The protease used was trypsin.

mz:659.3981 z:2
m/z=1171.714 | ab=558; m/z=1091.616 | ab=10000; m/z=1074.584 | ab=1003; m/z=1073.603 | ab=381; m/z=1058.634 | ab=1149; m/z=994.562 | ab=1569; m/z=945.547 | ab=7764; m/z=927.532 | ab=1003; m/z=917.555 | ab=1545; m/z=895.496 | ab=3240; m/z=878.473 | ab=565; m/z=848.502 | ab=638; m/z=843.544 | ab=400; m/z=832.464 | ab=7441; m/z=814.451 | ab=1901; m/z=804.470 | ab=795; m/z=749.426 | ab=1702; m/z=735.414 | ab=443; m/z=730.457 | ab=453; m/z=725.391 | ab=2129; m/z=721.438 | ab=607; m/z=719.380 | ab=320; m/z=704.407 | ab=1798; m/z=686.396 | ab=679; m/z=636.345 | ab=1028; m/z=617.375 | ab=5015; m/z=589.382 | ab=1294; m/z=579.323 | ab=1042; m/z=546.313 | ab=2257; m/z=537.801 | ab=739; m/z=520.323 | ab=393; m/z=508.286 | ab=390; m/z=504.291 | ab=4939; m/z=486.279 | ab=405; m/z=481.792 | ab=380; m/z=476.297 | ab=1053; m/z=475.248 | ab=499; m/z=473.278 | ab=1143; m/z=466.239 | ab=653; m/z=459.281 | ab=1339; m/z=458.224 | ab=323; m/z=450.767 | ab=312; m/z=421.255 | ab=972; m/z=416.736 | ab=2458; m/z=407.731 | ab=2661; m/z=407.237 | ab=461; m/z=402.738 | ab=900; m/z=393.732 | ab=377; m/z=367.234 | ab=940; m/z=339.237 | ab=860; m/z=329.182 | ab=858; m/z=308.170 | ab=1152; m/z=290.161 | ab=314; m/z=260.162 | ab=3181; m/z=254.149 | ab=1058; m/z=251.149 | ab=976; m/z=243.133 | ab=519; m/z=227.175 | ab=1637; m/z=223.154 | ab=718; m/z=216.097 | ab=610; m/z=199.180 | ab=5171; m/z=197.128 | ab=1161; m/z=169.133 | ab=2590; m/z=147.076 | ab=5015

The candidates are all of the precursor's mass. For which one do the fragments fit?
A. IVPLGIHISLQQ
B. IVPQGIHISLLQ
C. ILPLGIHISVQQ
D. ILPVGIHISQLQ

Pick D, ILPVGIHISQLQ.

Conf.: secure
What each peak is: y10 1091.616, a2 199.180, y1 147.076, PVGIHI internal 617.375, PVGIH internal 504.291, y8 895.496, y2 260.162, y10++ 546.313, y6 725.391, b2 227.175, y9 994.562, GIH internal 308.170, b10 1058.634, PVG internal 254.149, y10-NH3 1074.584, GIHI internal 421.255, LPVG internal 367.234, ISQ internal 329.182, y10-NH3++ 537.801, HISQ internal 466.239, y8-NH3 878.473, b11 1171.714, y2-NH3 243.133, y4 475.248, VGIH internal 407.237, b7 730.457, b8 843.544, y10-H2O 1073.603, y4-NH3 458.224